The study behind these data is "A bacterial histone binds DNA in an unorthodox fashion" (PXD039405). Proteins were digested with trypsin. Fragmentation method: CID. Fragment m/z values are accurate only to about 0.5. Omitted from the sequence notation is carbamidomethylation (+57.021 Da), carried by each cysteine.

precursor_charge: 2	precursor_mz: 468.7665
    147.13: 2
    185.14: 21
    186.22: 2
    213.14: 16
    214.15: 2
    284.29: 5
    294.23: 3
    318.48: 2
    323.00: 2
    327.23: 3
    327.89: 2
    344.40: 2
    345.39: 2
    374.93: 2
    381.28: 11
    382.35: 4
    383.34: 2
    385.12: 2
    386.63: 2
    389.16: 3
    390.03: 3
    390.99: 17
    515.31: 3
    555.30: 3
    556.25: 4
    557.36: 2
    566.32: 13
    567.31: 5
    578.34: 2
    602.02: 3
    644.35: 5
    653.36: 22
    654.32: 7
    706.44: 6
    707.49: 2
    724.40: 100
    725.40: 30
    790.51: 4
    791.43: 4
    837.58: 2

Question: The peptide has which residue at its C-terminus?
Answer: K, lysine.

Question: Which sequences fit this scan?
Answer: VIASGQPHK (confidence 99%)

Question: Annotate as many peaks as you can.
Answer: y1 147.13, a2 185.14, b2 213.14, y6^2 327.23, y3 381.28, y3 13C 382.35, b6 556.25, b6 13C 557.36, y5 566.32, y5 13C 567.31, y6 or b7 653.36, y7-18 706.44, y7-18 13C 707.49, y7 724.40, y7 13C 725.40, b8 790.51

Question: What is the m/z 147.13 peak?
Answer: m/z 147.13 is identified as y1, representing the last residue (K), charge 1+.

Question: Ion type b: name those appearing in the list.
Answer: b2, b6 and b8.

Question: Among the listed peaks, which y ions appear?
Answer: y1, y3, y5, y6 and y7.